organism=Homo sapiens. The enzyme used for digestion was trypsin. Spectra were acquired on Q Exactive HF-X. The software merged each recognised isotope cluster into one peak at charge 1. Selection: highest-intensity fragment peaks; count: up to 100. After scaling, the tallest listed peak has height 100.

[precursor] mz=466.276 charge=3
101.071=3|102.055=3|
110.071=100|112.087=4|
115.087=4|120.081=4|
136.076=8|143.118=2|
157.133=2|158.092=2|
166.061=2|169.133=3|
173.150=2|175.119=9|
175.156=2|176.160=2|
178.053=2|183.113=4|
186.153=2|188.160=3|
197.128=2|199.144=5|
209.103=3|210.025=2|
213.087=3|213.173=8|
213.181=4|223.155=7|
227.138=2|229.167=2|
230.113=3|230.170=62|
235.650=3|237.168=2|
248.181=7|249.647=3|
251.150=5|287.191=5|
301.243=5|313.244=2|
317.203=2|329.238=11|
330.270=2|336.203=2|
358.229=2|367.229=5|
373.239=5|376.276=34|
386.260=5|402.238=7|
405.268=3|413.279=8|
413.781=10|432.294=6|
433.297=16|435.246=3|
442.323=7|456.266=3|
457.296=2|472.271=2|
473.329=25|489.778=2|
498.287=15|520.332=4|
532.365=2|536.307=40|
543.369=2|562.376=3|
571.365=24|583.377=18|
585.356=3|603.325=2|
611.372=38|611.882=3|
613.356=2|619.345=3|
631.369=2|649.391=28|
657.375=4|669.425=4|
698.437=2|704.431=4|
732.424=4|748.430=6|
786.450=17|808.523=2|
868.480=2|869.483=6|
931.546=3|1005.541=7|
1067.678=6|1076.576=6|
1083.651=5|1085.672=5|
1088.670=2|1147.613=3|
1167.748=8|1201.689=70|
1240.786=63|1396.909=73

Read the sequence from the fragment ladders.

Neutral precursor mass: 1395.806 Da, from m/z 466.276 at charge 3+.

y series (read from the C-terminus; start 19.018, water plus a proton):
y1 376.276: +357.258 = K(+229.16)
y2 536.307: +160.031 = C(+57.02)
y3 649.391: +113.084 = L/I
y4 786.450: +137.059 = H
Gap from the last y ion to MH+: 610.36 = unidentified residues

b ions read from the N-terminal end; the starting point is a proton (1.007):
b1 287.191: +286.184 = G with the terminal +229.16
b3 498.287: +211.096 = perhaps N + P (order unknown)
b4 611.372: +113.085 = L/I
b5 748.430: +137.058 = H
Gap from the last b ion to MH+ - H2O: 630.37 = unidentified residues

These steps get as far as (tmt)-G<gap 211.096>LHLC(cam)K(tmt), leaving the gaps open. Any L could be I.

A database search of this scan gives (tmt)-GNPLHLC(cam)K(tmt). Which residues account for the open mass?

Gap 211.096 -> NP (211.096)
Calculated mass 1395.806 Da; observed 1395.806 Da.

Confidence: high
Peak labels: 110.071 H immonium; 230.170 cleaved tag; 287.191 b1; 373.239 a2; 376.276 y1; 498.287 b3; 536.307 y2; 583.377 a4; 611.372 b4; 649.391 y3; 748.430 b5; 786.450 y4